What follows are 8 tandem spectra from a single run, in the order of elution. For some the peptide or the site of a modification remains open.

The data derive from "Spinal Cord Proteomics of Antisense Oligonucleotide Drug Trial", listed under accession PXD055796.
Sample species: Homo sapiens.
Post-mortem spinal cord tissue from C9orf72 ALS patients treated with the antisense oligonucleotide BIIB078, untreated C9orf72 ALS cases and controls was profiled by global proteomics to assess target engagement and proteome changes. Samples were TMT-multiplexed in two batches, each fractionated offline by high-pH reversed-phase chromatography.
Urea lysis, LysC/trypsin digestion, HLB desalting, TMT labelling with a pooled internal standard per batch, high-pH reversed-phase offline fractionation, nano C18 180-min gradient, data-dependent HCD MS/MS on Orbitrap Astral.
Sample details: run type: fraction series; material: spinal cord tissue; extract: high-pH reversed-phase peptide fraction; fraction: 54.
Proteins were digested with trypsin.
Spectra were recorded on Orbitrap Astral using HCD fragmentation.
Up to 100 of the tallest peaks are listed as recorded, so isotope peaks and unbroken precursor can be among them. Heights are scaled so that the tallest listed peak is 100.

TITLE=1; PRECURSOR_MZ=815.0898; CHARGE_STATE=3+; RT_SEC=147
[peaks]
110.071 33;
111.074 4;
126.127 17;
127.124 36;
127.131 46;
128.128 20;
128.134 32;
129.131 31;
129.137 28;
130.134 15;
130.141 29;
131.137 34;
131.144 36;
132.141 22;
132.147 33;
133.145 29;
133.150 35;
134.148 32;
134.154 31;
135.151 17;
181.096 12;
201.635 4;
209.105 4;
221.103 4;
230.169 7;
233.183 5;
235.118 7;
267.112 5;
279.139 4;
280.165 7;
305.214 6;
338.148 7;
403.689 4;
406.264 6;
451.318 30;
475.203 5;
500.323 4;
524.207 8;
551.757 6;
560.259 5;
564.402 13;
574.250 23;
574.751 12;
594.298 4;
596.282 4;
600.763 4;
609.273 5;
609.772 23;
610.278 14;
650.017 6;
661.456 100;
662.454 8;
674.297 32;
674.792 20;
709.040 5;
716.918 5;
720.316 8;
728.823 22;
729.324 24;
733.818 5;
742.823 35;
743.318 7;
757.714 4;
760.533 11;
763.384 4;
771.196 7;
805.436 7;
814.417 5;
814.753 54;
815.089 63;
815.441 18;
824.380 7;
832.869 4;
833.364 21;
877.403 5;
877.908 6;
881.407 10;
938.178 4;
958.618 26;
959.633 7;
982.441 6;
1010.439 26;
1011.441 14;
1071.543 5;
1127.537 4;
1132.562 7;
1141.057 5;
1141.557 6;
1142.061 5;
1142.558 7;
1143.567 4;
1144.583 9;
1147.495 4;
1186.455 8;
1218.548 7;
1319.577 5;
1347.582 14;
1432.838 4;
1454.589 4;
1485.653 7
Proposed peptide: (tmtpro)-EC(cam)TEGEHAEHPTVPLK(tmtpro) as its M+1 isotope
Assignment confidence: 0.99
Alternative assignments: none close
PTMs: a TMTpro tag on the N-terminus, carbamidomethylation on C2 and a TMTpro tag on K16; Elemental formula: C93[13C]14H170N24[15N]4O34S; Cleavages seen: 12 of 15; From protein: Tripartite motif-containing protein 2 (TRIM2, Q9C040); Position in protein: 140-155; Species: Homo sapiens; Stretches of unproven order: E1-C2, T3-E4, P11-T12
Ion assignments: 110.071 imm H | 111.074 imm H 13C | 126.127 tag reporter | 127.124 tag reporter | 127.131 tag reporter | 128.128 tag reporter | 128.134 tag reporter | 129.131 tag reporter | 129.137 tag reporter | 130.134 tag reporter | 130.141 tag reporter | 131.137 tag reporter | 131.144 tag reporter | 132.141 tag reporter | 132.147 tag reporter | 133.145 tag reporter | 133.150 tag reporter | 134.148 tag reporter | 134.154 tag reporter | 135.151 tag reporter | 209.105 int HA | 235.118 int HP | 305.214 intact tag | 338.148 int EHA | 406.264 a1 | 451.318 y1 | 475.203 int HAEH | 564.402 y2 | 574.250 b7^2 | 574.751 b7^2 13C | 594.298 b2 | 600.763 b8-18^2 | 609.772 b8^2 | 610.278 b8^2 13C | 661.456 y3 | 662.454 y3 13C | 674.297 b9^2 | 716.918 y10^2 | 733.818 b10-18^2 | 742.823 b10^2 | 743.318 b10^2 13C | 760.533 y4 | 814.753 precursor^3 | 815.089 precursor^3 13C | 824.380 b4 | 832.869 b12-18^2 | 833.364 b12-18^2 13C | 881.407 b5 | 958.618 y6 | 982.441 a6 | 1010.439 b6 | 1011.441 b6 13C | 1147.495 b7 | 1218.548 b8 | 1319.577 a9 | 1347.582 b9 | 1432.838 y10

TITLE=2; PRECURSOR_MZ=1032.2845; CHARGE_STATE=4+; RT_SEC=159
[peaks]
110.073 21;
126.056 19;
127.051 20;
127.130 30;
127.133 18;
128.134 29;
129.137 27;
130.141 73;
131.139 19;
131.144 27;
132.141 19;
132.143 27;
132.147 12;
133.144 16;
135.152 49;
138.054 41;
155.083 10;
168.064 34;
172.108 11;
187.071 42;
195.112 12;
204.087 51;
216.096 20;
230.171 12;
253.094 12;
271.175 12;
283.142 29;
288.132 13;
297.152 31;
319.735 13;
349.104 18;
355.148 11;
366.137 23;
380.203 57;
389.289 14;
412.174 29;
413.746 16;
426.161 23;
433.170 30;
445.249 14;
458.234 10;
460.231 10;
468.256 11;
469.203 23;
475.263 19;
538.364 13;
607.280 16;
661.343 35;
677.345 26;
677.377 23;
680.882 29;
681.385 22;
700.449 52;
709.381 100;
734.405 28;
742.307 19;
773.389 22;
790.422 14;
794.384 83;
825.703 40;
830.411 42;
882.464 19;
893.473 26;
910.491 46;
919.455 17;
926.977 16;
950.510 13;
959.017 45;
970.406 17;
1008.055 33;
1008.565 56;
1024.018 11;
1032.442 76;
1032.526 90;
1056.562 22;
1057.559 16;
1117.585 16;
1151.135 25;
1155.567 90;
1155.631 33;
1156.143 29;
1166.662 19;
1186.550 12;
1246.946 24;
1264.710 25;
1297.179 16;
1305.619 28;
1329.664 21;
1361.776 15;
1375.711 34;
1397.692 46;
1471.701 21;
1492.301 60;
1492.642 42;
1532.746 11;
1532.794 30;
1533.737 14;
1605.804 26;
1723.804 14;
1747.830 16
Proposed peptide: (tmtpro)-AATEGVGEAAQGGEPGQPAQPPPQPHPPPPQQQHK(tmtpro) as its M+2 isotope
Assignment confidence: 0.70
Alternative assignments: another sequence or form 0.30
Ion assignments: 110.073 imm H | 127.130 tag reporter | 127.133 tag reporter | 128.134 tag reporter | 129.137 tag reporter | 130.141 tag reporter | 131.139 tag reporter | 131.144 tag reporter | 132.141 tag reporter | 132.143 tag reporter | 132.147 tag reporter | 133.144 tag reporter | 135.152 tag reporter | 677.377 b4 | 680.882 y9^2 | 681.385 y9^2 13C | 734.405 b5 | 910.491 y13^2 | 950.510 y14-17^2 | 959.017 y14^2 | 1155.631 y18^2 | 1166.662 y7 | 1329.664 b12-17 | 1532.746 b14 | 1533.737 b14 13C

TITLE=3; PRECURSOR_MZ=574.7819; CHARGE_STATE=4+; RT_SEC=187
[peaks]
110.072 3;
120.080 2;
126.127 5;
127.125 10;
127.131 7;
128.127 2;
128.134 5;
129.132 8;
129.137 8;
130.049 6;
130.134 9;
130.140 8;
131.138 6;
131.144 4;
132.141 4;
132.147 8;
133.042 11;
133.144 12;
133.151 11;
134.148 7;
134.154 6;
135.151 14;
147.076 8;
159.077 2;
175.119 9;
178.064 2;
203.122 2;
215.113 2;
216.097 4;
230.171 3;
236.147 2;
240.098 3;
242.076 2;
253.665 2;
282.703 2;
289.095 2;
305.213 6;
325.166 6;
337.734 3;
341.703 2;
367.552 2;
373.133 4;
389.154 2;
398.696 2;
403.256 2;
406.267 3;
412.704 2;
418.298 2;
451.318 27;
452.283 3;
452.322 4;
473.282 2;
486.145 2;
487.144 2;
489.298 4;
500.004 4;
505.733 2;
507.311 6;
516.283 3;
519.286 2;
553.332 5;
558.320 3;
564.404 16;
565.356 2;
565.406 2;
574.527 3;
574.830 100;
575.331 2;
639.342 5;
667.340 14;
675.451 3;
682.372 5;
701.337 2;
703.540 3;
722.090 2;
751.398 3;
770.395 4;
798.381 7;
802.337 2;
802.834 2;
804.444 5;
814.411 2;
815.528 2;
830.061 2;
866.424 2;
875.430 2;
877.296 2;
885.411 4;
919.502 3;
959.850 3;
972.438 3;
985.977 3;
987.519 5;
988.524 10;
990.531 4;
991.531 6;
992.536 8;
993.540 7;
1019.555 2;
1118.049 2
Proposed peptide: (tmtpro)-TTC(cam)MSSQGSDDEQIK(tmtpro) as its M+1 isotope
Assignment confidence: 0.99
Alternative assignments: none close
PTMs: a TMTpro tag on the N-terminus, carbamidomethylation on C3 and a TMTpro tag on K15; Elemental formula: C80[13C]14H157N21[15N]4O36S2; Cleavages seen: 8 of 14; From protein: Septin-10 (SEPTIN10, Q9P0V9); Position in protein: 20-34; Species: Homo sapiens; Stretches of unproven order: Q7-Q13
Ion assignments: 126.127 tag reporter | 127.125 tag reporter | 127.131 tag reporter | 128.127 tag reporter | 128.134 tag reporter | 129.132 tag reporter | 129.137 tag reporter | 130.134 tag reporter | 130.140 tag reporter | 131.138 tag reporter | 131.144 tag reporter | 132.141 tag reporter | 132.147 tag reporter | 133.042 imm C(cam) | 133.144 tag reporter | 133.151 tag reporter | 134.148 tag reporter | 134.154 tag reporter | 135.151 tag reporter | 282.703 y2^2 | 305.213 intact tag | 373.133 int DEQ | 406.267 b1 | 451.318 y1 | 452.322 y1 13C | 489.298 b2-18 | 507.311 b2 | 564.404 y2 | 565.406 y2 13C | 639.342 a3 | 667.340 b3 | 798.381 b4 | 885.411 b5 | 919.502 y5-17 | 972.438 b6

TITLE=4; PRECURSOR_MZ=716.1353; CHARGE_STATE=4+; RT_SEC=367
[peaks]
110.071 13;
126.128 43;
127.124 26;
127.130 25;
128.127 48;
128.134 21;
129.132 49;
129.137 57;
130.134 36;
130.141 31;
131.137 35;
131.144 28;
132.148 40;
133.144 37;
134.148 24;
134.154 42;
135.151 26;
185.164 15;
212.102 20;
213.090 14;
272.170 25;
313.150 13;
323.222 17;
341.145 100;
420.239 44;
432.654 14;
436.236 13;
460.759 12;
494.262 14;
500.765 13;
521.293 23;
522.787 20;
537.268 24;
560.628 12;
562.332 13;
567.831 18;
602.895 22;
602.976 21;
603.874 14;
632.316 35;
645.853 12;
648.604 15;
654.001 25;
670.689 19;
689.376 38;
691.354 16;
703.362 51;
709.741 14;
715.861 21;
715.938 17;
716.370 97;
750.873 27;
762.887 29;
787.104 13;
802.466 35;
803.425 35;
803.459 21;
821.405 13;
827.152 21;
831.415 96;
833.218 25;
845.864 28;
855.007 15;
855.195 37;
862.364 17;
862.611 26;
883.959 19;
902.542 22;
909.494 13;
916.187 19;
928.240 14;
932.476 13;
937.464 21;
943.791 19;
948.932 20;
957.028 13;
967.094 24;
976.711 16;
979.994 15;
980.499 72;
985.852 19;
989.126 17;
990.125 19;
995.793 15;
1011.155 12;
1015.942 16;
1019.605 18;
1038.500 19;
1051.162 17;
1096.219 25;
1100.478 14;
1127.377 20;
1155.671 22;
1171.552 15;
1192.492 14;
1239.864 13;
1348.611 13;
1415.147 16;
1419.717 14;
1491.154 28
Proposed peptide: (tmtpro)-SEPALVPPK(tmtpro)DEEAAVSTEEPR as its M+2 isotope
Assignment confidence: 0.40
Alternative assignments: another sequence or form 0.60
Ion assignments: 126.128 tag reporter | 127.124 tag reporter | 127.130 tag reporter | 128.127 tag reporter | 128.134 tag reporter | 129.132 tag reporter | 129.137 tag reporter | 130.134 tag reporter | 130.141 tag reporter | 131.137 tag reporter | 131.144 tag reporter | 132.148 tag reporter | 133.144 tag reporter | 134.148 tag reporter | 134.154 tag reporter | 135.151 tag reporter | 272.170 y2 | 521.293 b2 | 689.376 b4 | 802.466 b5 | 979.994 y15^2 | 980.499 y15^2 13C

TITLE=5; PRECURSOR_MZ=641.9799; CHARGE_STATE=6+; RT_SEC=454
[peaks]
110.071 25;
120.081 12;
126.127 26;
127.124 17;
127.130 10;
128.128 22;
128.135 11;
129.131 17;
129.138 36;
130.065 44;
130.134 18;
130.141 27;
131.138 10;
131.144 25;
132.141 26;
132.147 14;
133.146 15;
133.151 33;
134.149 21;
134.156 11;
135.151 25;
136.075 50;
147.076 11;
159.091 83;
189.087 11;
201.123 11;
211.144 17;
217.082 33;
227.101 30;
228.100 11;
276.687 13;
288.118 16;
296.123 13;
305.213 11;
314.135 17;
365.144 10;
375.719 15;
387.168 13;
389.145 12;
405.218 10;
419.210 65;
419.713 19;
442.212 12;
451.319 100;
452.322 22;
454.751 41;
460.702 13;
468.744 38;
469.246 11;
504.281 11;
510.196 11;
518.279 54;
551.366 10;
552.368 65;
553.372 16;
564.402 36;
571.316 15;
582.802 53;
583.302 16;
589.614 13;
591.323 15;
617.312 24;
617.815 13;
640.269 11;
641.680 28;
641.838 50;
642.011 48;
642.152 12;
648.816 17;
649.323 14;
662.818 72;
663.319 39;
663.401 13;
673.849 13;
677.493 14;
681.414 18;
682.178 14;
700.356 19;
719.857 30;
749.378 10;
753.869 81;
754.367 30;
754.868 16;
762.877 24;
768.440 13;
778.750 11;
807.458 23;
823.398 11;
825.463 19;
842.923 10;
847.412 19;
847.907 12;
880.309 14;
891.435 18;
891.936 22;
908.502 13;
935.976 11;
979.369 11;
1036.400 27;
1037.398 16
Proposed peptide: (tmtpro)-EHEHVVEC(cam)ISWAPESSYSSISEATGSETK(tmtpro) as its M+2 isotope
Assignment confidence: 0.99
Alternative assignments: none close
PTMs: a TMTpro tag on the N-terminus, carbamidomethylation on C8 and a TMTpro tag on K29; Elemental formula: C153[13C]14H256N38[15N]4O59S; Cleavages seen: 14 of 28; From protein: Platelet-activating factor acetylhydrolase IB subunit beta (PAFAH1B1, P43034); Position in protein: 274-302; Species: Homo sapiens; Stretches of unproven order: E1-H2, I9-S10, W11-A12, P13-T24
Ion assignments: 110.071 imm H | 126.127 tag reporter | 127.124 tag reporter | 127.130 tag reporter | 128.128 tag reporter | 128.135 tag reporter | 129.131 tag reporter | 129.138 tag reporter | 130.134 tag reporter | 130.141 tag reporter | 131.138 tag reporter | 131.144 tag reporter | 132.141 tag reporter | 132.147 tag reporter | 133.146 tag reporter | 133.151 tag reporter | 134.149 tag reporter | 134.156 tag reporter | 135.151 tag reporter | 136.075 imm Y | 159.091 imm W | 189.087 int ES-28 | 201.123 int IS | 217.082 int ES | 227.101 int PE | 276.687 y2^2 | 288.118 int SEA | 296.123 int PES-18 | 305.213 intact tag | 314.135 int PES | 375.719 y4-18^2 | 389.145 int VEC(cam) | 419.210 b4^2 | 419.713 b4^2 13C | 442.212 b8^3 | 451.319 y1 | 452.322 y1 13C | 454.751 y6-18^2 | 468.744 b5^2 | 469.246 b5^2 13C | 518.279 b6^2 | 552.368 y2 | 553.372 y2 13C | 571.316 b2 | 582.802 b7^2 | 583.302 b7^2 13C | 662.818 b8^2 | 663.319 b8^2 13C | 663.401 y3-18 | 681.414 y3 | 700.356 b3 | 753.869 b10-18^2 | 754.367 b10-18^2 13C | 754.868 b10-18^2 13C2 | 762.877 b10^2 | 768.440 y4 | 807.458 y5-18 | 825.463 y5 | 891.435 b12^2 | 891.936 b12^2 13C | 908.502 y6-18

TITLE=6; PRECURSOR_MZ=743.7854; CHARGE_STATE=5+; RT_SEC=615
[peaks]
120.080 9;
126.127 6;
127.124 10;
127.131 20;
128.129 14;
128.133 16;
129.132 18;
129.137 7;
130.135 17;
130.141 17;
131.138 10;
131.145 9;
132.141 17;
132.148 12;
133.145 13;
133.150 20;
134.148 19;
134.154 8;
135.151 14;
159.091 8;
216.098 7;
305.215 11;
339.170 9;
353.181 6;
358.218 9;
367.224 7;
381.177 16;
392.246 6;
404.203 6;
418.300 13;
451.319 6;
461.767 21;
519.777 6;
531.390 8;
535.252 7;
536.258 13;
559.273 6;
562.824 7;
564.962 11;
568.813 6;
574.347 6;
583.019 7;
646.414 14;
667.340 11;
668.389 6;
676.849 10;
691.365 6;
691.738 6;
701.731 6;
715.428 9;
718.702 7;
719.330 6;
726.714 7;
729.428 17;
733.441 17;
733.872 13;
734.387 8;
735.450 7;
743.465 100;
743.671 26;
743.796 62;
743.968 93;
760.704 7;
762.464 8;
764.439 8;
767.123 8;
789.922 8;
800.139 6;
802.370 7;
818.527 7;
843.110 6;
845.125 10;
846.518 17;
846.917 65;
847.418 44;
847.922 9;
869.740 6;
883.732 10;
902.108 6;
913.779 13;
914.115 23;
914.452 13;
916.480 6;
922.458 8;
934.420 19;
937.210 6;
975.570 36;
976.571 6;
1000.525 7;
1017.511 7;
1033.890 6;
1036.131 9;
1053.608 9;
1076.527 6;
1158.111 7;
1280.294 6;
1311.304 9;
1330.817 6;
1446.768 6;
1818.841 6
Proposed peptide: (tmtpro)-LLDSLEPPGEPGPSTNIPENDTVDGREEK(tmtpro) as its M+1 isotope
Assignment confidence: 0.90
Alternative assignments: none close
PTMs: a TMTpro tag on the N-terminus and a TMTpro tag on K29; Elemental formula: C147[13C]14H259N37[15N]4O58; Cleavages seen: 12 of 28; From protein: Protein TFG (TFG, Q92734); Position in protein: 119-147; Species: Homo sapiens; Stretches of unproven order: P7-I17, P18-E19, D21-T22, V23-D24, G25-E28
Ion assignments: 126.127 tag reporter | 127.124 tag reporter | 127.131 tag reporter | 128.129 tag reporter | 128.133 tag reporter | 129.132 tag reporter | 129.137 tag reporter | 130.135 tag reporter | 130.141 tag reporter | 131.138 tag reporter | 131.145 tag reporter | 132.141 tag reporter | 132.148 tag reporter | 133.145 tag reporter | 133.150 tag reporter | 134.148 tag reporter | 134.154 tag reporter | 135.151 tag reporter | 305.215 intact tag | 381.177 int EPPG | 418.300 b1 | 451.319 y1 | 461.767 y5^2 | 531.390 b2 | 535.252 int PPGEPG | 536.258 int PPGEPG 13C | 568.813 y7^2 | 646.414 b3 | 676.849 y9^2 | 715.428 b4-18 | 733.441 b4 | 733.872 y10^2 | 818.527 a5 | 846.518 b5 | 846.917 y12^2 | 847.418 y12^2 13C | 847.922 y12^2 13C2 | 913.779 y23^3 | 914.115 y23^3 13C | 914.452 y23^3 13C2 | 975.570 b6 | 976.571 b6 13C

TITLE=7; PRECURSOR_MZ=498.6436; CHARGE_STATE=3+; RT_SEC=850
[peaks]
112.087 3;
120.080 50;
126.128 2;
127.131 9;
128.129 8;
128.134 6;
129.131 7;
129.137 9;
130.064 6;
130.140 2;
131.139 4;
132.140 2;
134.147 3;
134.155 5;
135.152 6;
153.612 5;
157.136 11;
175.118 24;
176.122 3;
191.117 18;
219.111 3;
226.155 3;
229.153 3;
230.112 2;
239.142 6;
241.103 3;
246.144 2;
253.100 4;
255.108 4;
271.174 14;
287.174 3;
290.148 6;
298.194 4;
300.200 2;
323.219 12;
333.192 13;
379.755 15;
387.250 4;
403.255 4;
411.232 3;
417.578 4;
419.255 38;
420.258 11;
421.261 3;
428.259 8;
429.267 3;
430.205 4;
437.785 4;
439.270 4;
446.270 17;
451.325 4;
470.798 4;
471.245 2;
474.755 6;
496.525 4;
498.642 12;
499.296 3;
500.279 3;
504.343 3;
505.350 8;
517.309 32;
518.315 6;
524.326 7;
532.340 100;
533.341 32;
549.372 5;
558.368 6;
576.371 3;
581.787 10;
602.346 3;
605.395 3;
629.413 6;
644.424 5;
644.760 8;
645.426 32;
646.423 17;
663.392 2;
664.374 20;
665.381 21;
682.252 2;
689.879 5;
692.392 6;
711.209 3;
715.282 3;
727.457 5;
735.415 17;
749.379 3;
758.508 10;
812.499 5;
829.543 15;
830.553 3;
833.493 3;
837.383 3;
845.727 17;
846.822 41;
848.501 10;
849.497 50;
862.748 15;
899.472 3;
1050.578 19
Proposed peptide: (tmtpro)-NIILAFAGTLR as its M+1 isotope
Assignment confidence: 0.99
Alternative assignments: none close
PTMs: a TMTpro tag on the N-terminus; Elemental formula: C63[13C]7H118N16[15N]2O17; Cleavages seen: 8 of 10; From protein: Glycogen debranching enzyme (AGL, P35573); Position in protein: 1122-1132; Species: Homo sapiens; Stretches of unproven order: G8-L10
Ion assignments: 112.087 imm R-17 | 120.080 imm F | 126.128 tag reporter | 127.131 tag reporter | 128.129 tag reporter | 128.134 tag reporter | 129.131 tag reporter | 129.137 tag reporter | 130.140 tag reporter | 131.139 tag reporter | 132.140 tag reporter | 134.147 tag reporter | 134.155 tag reporter | 135.152 tag reporter | 175.118 y1 | 176.122 y1 13C | 191.117 int AF-28 | 219.111 int AF | 230.112 int AGT | 271.174 y2-17 | 290.148 int AFA | 419.255 b1 | 420.258 b1 13C | 421.261 b1 13C2 | 428.259 y4-18 | 429.267 y4-18 13C | 446.270 y4 | 500.279 y5-17 | 504.343 a2 | 505.350 a2 13C | 517.309 y5 | 518.315 y5 13C | 532.340 b2 | 533.341 b2 13C | 645.426 b3 | 646.423 b3 13C | 664.374 y6 | 665.381 y6 13C | 735.415 y7 | 758.508 b4 | 829.543 b5 | 830.553 b5 13C | 848.501 y8 | 849.497 y8 13C

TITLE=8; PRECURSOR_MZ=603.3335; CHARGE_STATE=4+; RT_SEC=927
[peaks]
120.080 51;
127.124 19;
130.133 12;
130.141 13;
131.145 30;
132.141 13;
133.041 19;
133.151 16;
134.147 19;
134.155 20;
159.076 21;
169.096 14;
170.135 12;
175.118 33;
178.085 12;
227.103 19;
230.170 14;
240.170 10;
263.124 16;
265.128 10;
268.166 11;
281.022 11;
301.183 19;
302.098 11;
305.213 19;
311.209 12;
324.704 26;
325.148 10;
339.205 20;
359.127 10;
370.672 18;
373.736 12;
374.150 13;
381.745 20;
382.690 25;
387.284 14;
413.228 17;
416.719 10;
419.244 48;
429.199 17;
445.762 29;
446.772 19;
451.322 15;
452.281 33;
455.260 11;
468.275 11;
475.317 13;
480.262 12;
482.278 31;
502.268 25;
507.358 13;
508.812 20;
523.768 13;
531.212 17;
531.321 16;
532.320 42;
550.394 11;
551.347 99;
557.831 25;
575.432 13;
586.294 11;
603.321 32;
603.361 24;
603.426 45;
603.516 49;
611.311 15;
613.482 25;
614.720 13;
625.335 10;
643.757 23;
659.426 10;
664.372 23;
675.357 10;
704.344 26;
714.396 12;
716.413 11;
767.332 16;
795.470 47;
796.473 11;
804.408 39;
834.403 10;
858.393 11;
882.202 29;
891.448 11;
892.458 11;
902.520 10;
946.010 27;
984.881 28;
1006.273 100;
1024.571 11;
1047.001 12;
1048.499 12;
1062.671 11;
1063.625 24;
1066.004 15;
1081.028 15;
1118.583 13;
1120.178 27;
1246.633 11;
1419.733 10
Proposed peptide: (tmtpro)-FVPFPAVASANIC(cam)NVVLMR as its M+1 isotope
Assignment confidence: 0.85
Alternative assignments: another sequence or form 0.15
PTMs: a TMTpro tag on the N-terminus and carbamidomethylation on C13; Elemental formula: C104[13C]7H178N26[15N]2O27S2; Cleavages seen: 7 of 18; From protein: Sideroflexin-5 (SFXN5, Q8TD22); Position in protein: 202-220; Species: Homo sapiens; Stretches of unproven order: P3-F4, P5-A10, N11-I12, C13-V16, L17-M18
Ion assignments: 120.080 imm F | 127.124 tag reporter | 130.133 tag reporter | 130.141 tag reporter | 131.145 tag reporter | 132.141 tag reporter | 133.041 imm C(cam) | 133.151 tag reporter | 134.147 tag reporter | 134.155 tag reporter | 175.118 y1 | 305.213 intact tag | 419.244 y3 | 452.281 b1 | 551.347 b2 | 714.396 y6-17 | 795.470 b4 | 796.473 b4 13C | 891.448 y7 | 892.458 y7 13C | 1118.583 y9